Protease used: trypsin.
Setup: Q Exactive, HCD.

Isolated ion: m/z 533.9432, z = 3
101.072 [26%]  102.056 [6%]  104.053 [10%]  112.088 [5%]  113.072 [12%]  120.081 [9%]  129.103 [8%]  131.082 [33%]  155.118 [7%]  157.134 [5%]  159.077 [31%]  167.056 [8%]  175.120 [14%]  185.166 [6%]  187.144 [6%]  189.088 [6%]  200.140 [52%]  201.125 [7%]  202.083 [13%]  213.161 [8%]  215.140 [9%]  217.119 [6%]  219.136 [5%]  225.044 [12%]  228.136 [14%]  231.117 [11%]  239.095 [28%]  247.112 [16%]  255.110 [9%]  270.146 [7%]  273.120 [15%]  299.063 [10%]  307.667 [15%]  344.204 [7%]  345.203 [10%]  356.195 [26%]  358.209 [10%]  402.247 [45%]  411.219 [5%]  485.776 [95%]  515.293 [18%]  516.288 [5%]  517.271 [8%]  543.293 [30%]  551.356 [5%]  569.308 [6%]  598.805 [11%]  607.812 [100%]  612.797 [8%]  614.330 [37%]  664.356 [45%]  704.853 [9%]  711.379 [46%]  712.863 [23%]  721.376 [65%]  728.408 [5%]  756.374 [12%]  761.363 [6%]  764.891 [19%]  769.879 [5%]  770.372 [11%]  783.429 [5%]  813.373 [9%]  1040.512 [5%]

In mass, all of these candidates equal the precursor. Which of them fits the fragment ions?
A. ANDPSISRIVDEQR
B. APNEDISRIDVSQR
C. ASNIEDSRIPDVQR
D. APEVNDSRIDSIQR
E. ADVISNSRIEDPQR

ASNIEDSRIPDVQR, choice C.

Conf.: secure
Annotated peaks:
mz,ion
607.812,y10++
485.776,y8++
721.376,y12++
200.140,int. NI-CO
664.356,y11++
402.247,y3
614.330,y5
131.082,a2
159.077,b2
543.293,y9++
101.072,Imm-Q
712.863,y12-NH3++
764.891,y13++
273.120,b3
307.667,y5++
175.120,y1
228.136,int. NI
202.083,int. SN
756.374,y13-NH3++
598.805,y10-H2O++
255.110,b3-H2O
517.271,y4
102.056,Imm-E
112.088,Imm-R-NH3